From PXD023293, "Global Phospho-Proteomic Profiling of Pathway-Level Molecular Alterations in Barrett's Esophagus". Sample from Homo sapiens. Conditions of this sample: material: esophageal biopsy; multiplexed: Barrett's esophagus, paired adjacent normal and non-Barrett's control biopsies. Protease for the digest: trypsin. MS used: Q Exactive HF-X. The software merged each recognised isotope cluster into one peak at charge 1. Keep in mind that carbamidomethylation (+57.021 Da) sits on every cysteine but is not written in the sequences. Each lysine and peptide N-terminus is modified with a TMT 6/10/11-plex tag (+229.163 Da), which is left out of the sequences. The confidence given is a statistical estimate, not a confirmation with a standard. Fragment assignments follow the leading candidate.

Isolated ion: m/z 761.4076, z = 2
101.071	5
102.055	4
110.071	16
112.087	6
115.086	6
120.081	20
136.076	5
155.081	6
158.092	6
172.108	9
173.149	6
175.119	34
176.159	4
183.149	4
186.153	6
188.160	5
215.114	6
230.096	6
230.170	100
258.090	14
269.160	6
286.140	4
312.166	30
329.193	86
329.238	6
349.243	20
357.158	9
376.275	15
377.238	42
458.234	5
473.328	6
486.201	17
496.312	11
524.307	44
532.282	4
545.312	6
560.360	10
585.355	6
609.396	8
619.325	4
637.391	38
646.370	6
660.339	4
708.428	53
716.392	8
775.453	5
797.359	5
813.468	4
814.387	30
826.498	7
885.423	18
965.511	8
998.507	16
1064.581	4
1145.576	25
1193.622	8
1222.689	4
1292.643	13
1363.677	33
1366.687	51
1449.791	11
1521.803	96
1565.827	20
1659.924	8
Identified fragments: 175.119 [y1 +R]; 329.193 [y3 +PG]; 458.234 [y4 +E]; 814.387 [y7 +PCV]; 885.423 [y8 +A]; 998.507 [y9 +L]; 1145.576 [y10 +F]; 377.238 [b1 +F]; 524.307 [b2 +F]; 637.391 [b3 +L]; 708.428 [b4 +A]; 965.511 [b6 +PC]; 1064.581 [b7 +V]; 1193.622 [b8 +E]; 158.092 [y1-NH3]; 215.114 [y2-NH3]; 312.166 [y3-NH3]; 797.359 [y7-NH3]; 349.243 [a1]; 496.312 [a2]; 609.396 [a3]; 1521.803 [parent]; 155.081 [int(PG)]; 230.096 [int(PC-CO)]; 258.090 [int(PC)]; 357.158 [int(PCV)]; 486.201 [int(PCVE)]; 102.055 [immonium E]; 112.087 [immonium R-NH3]; 120.081 [immonium F]; 230.170 [cleaved tag]
Interpretation: FFLAPCVEPGR, 0.99
Modifications: only the fixed ones
Theoretical neutral mass: 1520.8013 Da
Precursor error: -0.4 ppm
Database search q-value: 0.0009
Protein match: NLR family member X1 (NLRX1, Q86UT6)
Order taken from the database: P5-C6, P9-G10